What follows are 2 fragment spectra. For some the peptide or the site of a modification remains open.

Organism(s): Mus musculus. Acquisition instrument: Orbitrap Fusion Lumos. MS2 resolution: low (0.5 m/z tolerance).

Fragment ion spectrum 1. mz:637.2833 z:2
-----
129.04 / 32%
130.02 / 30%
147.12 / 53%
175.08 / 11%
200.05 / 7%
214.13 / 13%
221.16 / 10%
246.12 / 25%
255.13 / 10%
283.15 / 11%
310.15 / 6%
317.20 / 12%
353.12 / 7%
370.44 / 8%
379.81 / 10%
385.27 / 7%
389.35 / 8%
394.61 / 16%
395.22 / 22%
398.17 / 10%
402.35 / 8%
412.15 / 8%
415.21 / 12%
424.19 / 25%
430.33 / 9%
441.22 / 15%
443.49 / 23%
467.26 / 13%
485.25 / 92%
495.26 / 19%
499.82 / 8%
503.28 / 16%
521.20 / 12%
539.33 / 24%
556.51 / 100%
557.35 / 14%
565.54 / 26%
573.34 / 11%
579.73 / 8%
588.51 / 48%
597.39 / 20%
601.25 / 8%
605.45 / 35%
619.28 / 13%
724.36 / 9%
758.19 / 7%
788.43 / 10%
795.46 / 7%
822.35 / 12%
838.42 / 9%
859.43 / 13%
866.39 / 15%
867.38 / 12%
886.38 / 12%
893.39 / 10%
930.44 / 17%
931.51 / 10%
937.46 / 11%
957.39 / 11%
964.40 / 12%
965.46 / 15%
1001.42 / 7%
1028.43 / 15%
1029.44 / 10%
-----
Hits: {"RGS[Phospho]ETM[Oxidation]AGAAVK": "favoured", "RGSET[Phospho]M[Oxidation]AGAAVK": "outside chance"}
From protein: NAD(P)H-hydrate epimerase (Naxe, Q8K4Z3)
Protein's organism: Mus musculus
Neutral mass: 1272.552 Da
What each peak is under the best match:
y1+	147.12
y2+	246.12
y3+	317.20
y9+	893.39
b2+	214.13
b6+	758.19
b8+	886.38
b9+	957.39
b10+	1028.43
b3-H3PO4+	283.15
b4-H3PO4+	412.15
b8-H3PO4+	788.43
b9-H3PO4+	859.43
b9-H3PO4++	430.33
b10-H3PO4+	930.44
a1+	129.04
a3+	353.12
precursor-H3PO4++	588.51
b10-H3PO4+ isotope	931.51

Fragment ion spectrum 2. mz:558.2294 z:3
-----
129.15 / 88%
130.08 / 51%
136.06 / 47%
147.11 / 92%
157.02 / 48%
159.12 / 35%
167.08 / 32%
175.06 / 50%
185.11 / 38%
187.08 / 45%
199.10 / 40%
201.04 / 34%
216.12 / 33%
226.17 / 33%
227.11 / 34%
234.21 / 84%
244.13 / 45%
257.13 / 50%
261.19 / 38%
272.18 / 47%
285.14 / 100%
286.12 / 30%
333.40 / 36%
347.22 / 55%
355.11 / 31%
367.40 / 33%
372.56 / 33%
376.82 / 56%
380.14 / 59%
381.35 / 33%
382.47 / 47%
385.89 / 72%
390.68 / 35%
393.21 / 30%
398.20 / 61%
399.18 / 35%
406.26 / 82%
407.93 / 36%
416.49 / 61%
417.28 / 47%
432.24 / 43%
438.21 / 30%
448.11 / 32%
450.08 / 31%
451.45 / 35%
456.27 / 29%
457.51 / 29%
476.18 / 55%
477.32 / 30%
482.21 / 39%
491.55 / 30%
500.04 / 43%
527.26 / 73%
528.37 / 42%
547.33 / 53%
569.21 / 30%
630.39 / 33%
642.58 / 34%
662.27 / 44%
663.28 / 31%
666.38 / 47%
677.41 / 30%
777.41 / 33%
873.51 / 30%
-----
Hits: {"HFLEDS[Phospho]SDDAELSK": "favoured", "HFLEDSS[Phospho]DDAELSK": "outside chance"}
From protein: Septin-4 (Septin4, P28661)
Protein's organism: Mus musculus
Neutral mass: 1671.666 Da
What each peak is under the best match:
y1+	147.11
y2+	234.21
y3+	347.22
y4+	476.18
y5+	547.33
y6+	662.27
y7+	777.41
b2+	285.14
b3+	398.20
b4+	527.26
y1-H2O+	129.15
b8-H3PO4++	457.51
a2+	257.13